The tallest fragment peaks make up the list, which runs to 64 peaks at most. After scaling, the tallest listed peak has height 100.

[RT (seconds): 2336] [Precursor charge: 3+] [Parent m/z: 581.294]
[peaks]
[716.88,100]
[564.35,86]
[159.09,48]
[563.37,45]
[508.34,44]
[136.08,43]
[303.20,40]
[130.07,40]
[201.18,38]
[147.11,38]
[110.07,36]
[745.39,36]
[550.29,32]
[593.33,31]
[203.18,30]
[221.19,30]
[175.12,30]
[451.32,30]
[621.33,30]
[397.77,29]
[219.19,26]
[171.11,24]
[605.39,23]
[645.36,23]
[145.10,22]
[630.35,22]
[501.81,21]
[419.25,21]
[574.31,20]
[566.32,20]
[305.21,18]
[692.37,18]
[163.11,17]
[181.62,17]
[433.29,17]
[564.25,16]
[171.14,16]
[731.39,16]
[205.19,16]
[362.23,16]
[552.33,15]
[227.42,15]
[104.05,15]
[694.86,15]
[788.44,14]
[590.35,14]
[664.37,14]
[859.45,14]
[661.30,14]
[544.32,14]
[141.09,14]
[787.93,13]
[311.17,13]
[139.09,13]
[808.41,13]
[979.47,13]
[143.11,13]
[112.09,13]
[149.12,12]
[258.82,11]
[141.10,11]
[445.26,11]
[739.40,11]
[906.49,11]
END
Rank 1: [iTRAQ8plex]-GM[Carbamidomethyl]AAAGNYAWVNR
ID confidence: 0.75
Measured neutral mass: 1740.860 Da
Ions assigned:
- y1, 175.12
- y4, 574.31
- y5, 645.36
- y6, 808.41
- y8, 979.47
- b1, 362.23
- b2, 550.29
- b3, 621.33
- b4, 692.37
- b5-H2O, 745.39
- a3, 593.33
- a4, 664.37
- immonium M, 104.05
- immonium R-NH3, 112.09
- immonium Y, 136.08
- immonium W, 159.09

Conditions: Origin (species): Capra hircus. Sample details: strain: Anhui white goat; material: ovary; itraq mix: prepubertal and pubertal ovaries. The protease here was trypsin. Instrument for these spectra: Q Exactive HF.